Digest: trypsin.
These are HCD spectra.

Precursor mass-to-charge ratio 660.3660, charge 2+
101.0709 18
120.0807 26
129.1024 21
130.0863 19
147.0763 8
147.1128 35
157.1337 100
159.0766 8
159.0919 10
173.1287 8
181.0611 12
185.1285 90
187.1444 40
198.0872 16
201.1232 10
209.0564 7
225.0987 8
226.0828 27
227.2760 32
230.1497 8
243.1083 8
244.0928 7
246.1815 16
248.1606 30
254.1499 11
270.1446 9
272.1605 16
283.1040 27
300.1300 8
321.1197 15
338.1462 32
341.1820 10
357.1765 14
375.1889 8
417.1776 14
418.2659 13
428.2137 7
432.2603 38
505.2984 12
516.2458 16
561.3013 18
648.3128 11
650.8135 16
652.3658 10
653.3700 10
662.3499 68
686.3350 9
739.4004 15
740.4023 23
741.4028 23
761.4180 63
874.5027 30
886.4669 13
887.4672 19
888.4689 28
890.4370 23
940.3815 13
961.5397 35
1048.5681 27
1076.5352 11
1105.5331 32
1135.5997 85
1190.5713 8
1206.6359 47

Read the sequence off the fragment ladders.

Precursor m/z 660.3660, charge 2+, neutral mass 1318.717 Da.

y ladder from the C-terminus, baseline water + proton = 19.018:
y1 147.1128: +128.0950 = K
y2 246.1815: +99.0687 = V
y3 432.2603: +186.0788 = W
y4 561.3013: +129.0410 = E
y5 662.3499: +101.0486 = T
y6 761.4180: +99.0681 = V
y7 874.5027: +113.0847 = L/I
y8 961.5397: +87.0370 = S
y9 1048.5681: +87.0284 = S
y10 1135.5997: +87.0316 = S
y11 1206.6359: +71.0362 = A
Delta (MH+ - last y): 113.09 = L/I

Reading from the N-terminal end, the b series starts at a proton (1.007):
b2 185.1285: +184.1212 = a gap (could be A + L/I, in either order)
b3 272.1605: +87.0320 = S
b ion 888.4689: +616.3084 = a gap, not read here
Difference between MH+ less water and the last b ion: 413.25 = a gap, not read here

Calculated mass 1318.713 Da; matched peptide IASSSLVTEWVK. The steps do not tell L from I, so the letters chosen there are not shown by the ladders.

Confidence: firm
Matched peaks: 147.1128 = y(1); 246.1815 = y(2); 432.2603 = y(3); 561.3013 = y(4); 662.3499 = y(5); 761.4180 = y(6); 874.5027 = y(7); 961.5397 = y(8); 1048.5681 = y(9); 1135.5997 = y(10); 1206.6359 = y(11); 185.1285 = b(2); 272.1605 = b(3); 888.4689 = b(9); 129.1024 = y(1)-H2O; 130.0863 = y(1)-NH3; 254.1499 = b(3)-H2O; 341.1820 = b(4)-H2O; 428.2137 = b(5)-H2O; 157.1337 = a(2); 159.0766 = int(AS); 173.1287 = int(SL-CO); 201.1232 = int(SL); 375.1889 = int(SSSL); 417.1776 = int(TEW); 516.2458 = int(VTEW); 159.0919 = imm W